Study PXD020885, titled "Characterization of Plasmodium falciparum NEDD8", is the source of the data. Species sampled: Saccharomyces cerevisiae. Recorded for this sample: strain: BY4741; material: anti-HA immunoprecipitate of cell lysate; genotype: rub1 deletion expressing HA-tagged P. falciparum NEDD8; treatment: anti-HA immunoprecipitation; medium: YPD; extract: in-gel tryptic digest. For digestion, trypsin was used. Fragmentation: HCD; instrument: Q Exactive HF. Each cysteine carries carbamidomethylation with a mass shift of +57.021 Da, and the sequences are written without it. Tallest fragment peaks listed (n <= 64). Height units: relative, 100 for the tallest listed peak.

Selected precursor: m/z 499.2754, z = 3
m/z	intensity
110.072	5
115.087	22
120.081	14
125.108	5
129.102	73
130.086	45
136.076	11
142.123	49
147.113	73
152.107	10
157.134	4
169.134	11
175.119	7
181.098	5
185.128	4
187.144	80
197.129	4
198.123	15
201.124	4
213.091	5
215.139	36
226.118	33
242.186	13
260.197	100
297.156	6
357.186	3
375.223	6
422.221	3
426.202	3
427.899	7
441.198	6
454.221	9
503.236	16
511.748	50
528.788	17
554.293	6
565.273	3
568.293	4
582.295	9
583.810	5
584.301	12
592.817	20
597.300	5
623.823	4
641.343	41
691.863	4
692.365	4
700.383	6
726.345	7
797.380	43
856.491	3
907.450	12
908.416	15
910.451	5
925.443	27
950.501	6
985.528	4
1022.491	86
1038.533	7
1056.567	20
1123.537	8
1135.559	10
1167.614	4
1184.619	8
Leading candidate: ITPQAERPVEDLK 99%
Modified residues: none
Calculated mass: 1494.8042 Da
Precursor error: +0.1 ppm
Share of listed intensity explained: 57%
Cleavages seen: 10 of 12
Source protein: Alpha-ketoglutarate-dependent sulfonate dioxygenase (JLP1, Q12358)
Location: 384-396
Species: Saccharomyces cerevisiae
Annotation: 260.197 y2, 187.144 a2, 147.113 y1, 129.102 y1-H2O, 130.086 y1-NH3, 641.343 y11²⁺, 215.139 b2, 226.118 internal-PQ, 1056.567 y9, 592.817 y10²⁺, 528.788 y9²⁺, 198.123 internal-PQ-CO, 242.186 y2-H2O, 584.301 y10-NH3²⁺, 582.295 internal-PQAER, 1184.619 y10, 427.899 y11³⁺, 700.383 y6, 375.223 y3, 441.198 internal-PVED, 297.156 internal-PQA, 583.810 y10-H2O²⁺, 692.365 y12²⁺ 13C, 197.129 b2-H2O, 985.528 y8, 691.863 y12²⁺, 856.491 y7, 357.186 internal-AER